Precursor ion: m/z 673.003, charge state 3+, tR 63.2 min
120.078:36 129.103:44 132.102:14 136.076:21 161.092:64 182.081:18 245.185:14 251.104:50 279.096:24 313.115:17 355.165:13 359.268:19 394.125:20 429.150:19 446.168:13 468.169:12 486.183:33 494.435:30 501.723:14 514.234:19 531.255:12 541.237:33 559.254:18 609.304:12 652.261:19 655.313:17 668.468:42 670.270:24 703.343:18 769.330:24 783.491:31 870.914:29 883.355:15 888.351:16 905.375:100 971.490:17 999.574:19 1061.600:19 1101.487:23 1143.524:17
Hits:
  GPSEDPSVNFLKNVGESVAA (confidence 90%)
Formula: C87H137N23O32
Calculated mass: 2015.9800 Da
Intensity explained: 28%
Bond coverage: 5 of 19
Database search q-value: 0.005
Protein's organism: Homo sapiens
Residues whose order the peaks leave open: G1-D5, P6-S7, N9-L11, K12-V18
What each peak is:
161.092,y2
120.078,immonium F
486.183,b5
870.914,b17-NH3^2
670.270,b7
769.330,b8
652.261,b7-H2O
971.490,y19-H2O^2
1143.524,b11
468.169,b5-H2O

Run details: The sample derives from Homo sapiens. Recorded for this sample: strain: C1R.B*35:01; material: B-lymphoblastoid cells; genotype: transfected with HLA-B*35:01; treatment: uninfected; extract: HLA class I peptides immunopurified with W6/32 antibody; fraction: pool 8. Prep note: protease digestion skipped. MS used: Q Exactive.